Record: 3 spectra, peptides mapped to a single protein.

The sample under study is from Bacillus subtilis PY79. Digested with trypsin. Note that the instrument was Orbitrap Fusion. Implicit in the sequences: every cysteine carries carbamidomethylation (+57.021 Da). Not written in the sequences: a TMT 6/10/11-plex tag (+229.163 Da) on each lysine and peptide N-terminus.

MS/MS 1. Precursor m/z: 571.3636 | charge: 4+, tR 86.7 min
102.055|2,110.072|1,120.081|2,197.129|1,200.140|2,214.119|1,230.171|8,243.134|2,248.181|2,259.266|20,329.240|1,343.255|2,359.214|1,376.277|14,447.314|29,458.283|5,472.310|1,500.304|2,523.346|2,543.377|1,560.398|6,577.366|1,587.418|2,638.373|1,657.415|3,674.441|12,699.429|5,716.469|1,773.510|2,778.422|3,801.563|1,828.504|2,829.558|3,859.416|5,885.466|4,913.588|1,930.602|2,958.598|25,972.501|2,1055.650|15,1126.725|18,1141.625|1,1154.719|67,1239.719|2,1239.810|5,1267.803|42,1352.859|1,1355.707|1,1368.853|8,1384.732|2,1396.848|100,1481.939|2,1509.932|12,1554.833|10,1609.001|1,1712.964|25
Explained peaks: 376.277 is y1 +K; 447.314 is y2 +A; 560.398 is y3 +I; 674.441 is y4 +N; 773.510 is y5 +V; 359.214 is b1 +E; 716.469 is b2 +K; 829.558 is b3 +I; 958.598 is b4 +E; 1055.650 is b5 +P; 1154.719 is b6 +V; 1267.803 is b7 +I; 1396.848 is b8 +E; 1509.932 is b9 +I; 1609.001 is b10 +V; 543.377 is y3-NH3; 657.415 is y4-NH3; 801.563 is a3; 930.602 is a4; 1126.725 is a6; 1239.810 is a7; 1368.853 is a8; 1481.939 is a9; 197.129 is int PV; 214.119 is int VN; 243.134 is int IE; 102.055 is immonium E; 230.171 is intact tag
Putative peptide: EKIEPVIEIVNIAK (firm, 99%)

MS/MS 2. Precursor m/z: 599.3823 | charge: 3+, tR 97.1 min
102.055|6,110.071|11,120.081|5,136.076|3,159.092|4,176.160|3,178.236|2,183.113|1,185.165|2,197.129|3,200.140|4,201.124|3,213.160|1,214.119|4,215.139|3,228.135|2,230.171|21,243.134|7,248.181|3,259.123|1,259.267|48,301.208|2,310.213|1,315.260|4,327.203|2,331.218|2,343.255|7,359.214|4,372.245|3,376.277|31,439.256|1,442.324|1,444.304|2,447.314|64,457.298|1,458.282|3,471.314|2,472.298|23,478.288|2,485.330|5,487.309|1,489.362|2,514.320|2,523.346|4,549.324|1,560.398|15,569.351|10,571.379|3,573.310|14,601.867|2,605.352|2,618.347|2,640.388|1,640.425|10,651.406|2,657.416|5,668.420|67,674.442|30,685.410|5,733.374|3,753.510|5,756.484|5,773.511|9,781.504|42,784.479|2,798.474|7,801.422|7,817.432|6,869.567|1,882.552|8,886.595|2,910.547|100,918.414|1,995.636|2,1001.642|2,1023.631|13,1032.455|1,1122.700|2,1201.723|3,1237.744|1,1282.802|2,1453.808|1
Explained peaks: 376.277 is y1 +K; 447.314 is y2 +A; 560.398 is y3 +I; 674.442 is y4 +N; 773.511 is y5 +V; 886.595 is y6 +I; 343.255 is b1 +I; 472.298 is b2 +E; 569.351 is b3 +P; 668.420 is b4 +V; 781.504 is b5 +I; 910.547 is b6 +E; 1023.631 is b7 +I; 1122.700 is b8 +V; 657.416 is y4-NH3; 756.484 is y5-NH3; 869.567 is y6-NH3; 315.260 is a1; 444.304 is a2; 640.425 is a4; 753.510 is a5; 882.552 is a6; 995.636 is a7; 185.165 is int VI-CO; 197.129 is int PV; 200.140 is int NI-CO; 213.160 is int VI; 214.119 is int VN; 215.139 is int IE-CO; 228.135 is int NI; 243.134 is int IE; 310.213 is int PVI; 327.203 is int IVN; 439.256 is int EPVI; 651.406 is int PVIEIV; 102.055 is immonium E; 230.171 is intact tag
Putative peptide: IEPVIEIVNIAK (firm, 99%)

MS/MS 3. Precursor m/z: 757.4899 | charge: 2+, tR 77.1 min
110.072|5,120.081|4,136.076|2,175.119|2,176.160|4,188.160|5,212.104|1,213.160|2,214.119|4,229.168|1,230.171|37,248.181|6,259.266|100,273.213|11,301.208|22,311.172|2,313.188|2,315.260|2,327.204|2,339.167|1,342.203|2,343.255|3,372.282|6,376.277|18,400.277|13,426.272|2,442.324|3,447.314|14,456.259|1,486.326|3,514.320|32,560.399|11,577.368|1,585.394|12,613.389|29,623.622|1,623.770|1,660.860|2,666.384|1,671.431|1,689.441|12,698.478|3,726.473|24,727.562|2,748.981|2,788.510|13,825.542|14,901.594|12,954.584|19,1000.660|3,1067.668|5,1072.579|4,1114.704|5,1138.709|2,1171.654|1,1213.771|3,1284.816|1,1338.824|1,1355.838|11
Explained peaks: 376.277 is y1 +K; 447.314 is y2 +A; 560.399 is y3 +I; 689.441 is y4 +E; 788.510 is y5 +V; 901.594 is y6 +I; 1000.660 is y7 +V; 1114.704 is y8 +N; 1213.771 is y9 +V; 301.208 is b1 +A; 400.277 is b2 +V; 514.320 is b3 +N; 613.389 is b4 +V; 726.473 is b5 +I; 825.542 is b6 +V; 954.584 is b7 +E; 1067.668 is b8 +I; 1138.709 is b9 +A; 671.431 is y4-H2O; 273.213 is a1; 372.282 is a2; 486.326 is a3; 585.394 is a4; 698.478 is a5; 748.981 is parent-NH3 2+; 213.160 is int VI; 214.119 is int VN; 313.188 is int VNV; 327.204 is int NVI; 342.203 is int IVE; 426.272 is int VNVI; 230.171 is intact tag
Putative peptide: AVNVIVEIAK (firm, 99%)

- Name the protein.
  Peptidase T (pepT, P55179).

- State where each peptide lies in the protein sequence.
  EKIEPVIEIVNIAK (326-339), IEPVIEIVNIAK (328-339), AVNVIVEIAK (395-404).

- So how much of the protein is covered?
  Coverage by residue: 24 of 410 (6%).